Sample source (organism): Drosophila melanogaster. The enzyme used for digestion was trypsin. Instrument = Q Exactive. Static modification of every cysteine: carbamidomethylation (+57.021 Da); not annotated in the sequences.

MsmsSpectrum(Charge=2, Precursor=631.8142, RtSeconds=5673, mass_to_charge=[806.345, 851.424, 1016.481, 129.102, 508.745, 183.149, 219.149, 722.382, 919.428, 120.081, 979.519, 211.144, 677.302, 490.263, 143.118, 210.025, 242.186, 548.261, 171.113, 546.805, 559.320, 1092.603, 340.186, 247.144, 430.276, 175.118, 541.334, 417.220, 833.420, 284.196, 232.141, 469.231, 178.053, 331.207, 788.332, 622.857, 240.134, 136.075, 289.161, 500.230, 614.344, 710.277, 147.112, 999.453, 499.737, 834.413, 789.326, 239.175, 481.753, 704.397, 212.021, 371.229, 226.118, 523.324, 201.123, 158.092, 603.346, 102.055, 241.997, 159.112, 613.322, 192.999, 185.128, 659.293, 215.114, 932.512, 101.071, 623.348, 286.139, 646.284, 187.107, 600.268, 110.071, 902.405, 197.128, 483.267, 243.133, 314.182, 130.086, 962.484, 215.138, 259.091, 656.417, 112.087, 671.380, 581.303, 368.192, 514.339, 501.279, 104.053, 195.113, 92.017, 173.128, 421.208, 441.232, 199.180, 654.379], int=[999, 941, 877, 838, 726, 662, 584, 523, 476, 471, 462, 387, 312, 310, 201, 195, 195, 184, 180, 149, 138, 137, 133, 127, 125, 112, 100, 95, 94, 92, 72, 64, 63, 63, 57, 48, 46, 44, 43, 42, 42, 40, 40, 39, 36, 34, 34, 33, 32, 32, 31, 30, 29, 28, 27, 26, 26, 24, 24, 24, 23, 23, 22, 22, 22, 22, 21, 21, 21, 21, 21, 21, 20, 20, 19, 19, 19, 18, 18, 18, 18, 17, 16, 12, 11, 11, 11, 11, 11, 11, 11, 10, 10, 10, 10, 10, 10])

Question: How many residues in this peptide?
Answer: Residue count: 10.

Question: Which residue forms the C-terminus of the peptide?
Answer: Arginine, R.

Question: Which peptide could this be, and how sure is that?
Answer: FVPLEEMQNR
Estimated confidence: high, 99%
Runners-up: none

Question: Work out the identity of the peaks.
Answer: [(175.118, "y1"), (289.161, "y2"), (417.220, "y3"), (548.261, "y4"), (677.302, "y5"), (806.345, "y6"), (919.428, "y7"), (1016.481, "y8"), (508.745, "y8^2"), (247.144, "b2"), (158.092, "y1-17"), (659.293, "y5-18"), (788.332, "y6-18"), (789.326, "y6-17"), (902.405, "y7-17"), (999.453, "y8-17"), (499.737, "y8-18^2"), (500.230, "y8-17^2"), (219.149, "a2"), (183.149, "internal PL-28"), (197.128, "internal VP"), (211.144, "internal PL"), (215.138, "internal LE-28"), (243.133, "internal LE"), (259.091, "internal EE"), (340.186, "internal PLE"), (469.231, "internal PLEE"), (600.268, "internal PLEEM"), (101.071, "immonium Q"), (102.055, "immonium E"), (104.053, "immonium M"), (112.087, "immonium R-17"), (120.081, "immonium F")]
Apparently also in the isolation window: GLLKEYEVVGR (2+), giving b2 171.113, y2 232.141, b3 284.196, y3 331.207, y4 430.276, b5 541.334, y5 559.320, b6 704.397, y6 722.382, y7 851.424, b8 932.512, y8 979.519, y9 1092.603